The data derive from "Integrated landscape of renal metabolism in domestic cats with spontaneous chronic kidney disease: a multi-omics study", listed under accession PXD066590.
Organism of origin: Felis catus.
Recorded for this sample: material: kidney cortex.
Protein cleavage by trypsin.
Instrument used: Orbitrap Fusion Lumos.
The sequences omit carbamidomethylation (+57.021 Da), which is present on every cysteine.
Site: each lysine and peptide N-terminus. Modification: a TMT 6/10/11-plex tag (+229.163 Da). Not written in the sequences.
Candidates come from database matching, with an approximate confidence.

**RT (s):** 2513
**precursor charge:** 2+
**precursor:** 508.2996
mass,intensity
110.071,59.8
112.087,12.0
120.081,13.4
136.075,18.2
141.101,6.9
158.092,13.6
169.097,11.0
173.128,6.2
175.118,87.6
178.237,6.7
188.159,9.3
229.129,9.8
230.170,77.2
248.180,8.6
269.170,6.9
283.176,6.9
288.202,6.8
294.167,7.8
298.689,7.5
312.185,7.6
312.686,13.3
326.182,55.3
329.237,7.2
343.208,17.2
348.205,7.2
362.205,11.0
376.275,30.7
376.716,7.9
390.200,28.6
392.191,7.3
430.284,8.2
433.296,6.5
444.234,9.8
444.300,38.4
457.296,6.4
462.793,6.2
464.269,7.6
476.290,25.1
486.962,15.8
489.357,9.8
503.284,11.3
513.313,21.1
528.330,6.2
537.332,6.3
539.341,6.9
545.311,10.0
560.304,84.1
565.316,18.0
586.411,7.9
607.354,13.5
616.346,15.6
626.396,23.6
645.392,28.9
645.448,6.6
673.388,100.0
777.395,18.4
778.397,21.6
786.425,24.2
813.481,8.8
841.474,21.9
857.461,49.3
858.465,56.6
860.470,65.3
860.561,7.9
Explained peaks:
175.118: y1
343.208: y3
513.313: y5
626.396: y6
390.200: b1
503.284: b2
560.304: b3
673.388: b4
841.474: b6
158.092: y1-NH3
229.129: y2-NH3
326.182: y3-NH3
362.205: a1
645.392: a4
813.481: a6
112.087: Imm-R-NH3
230.170: intact tag
Putative peptide: CLGIPAR, strong
Calculated mass: 1014.5847 Da | Bonds covered: 5 of 6 | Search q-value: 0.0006 | Measured neutral mass: 1014.585 Da | Residues whose order the peaks leave open: P5-A6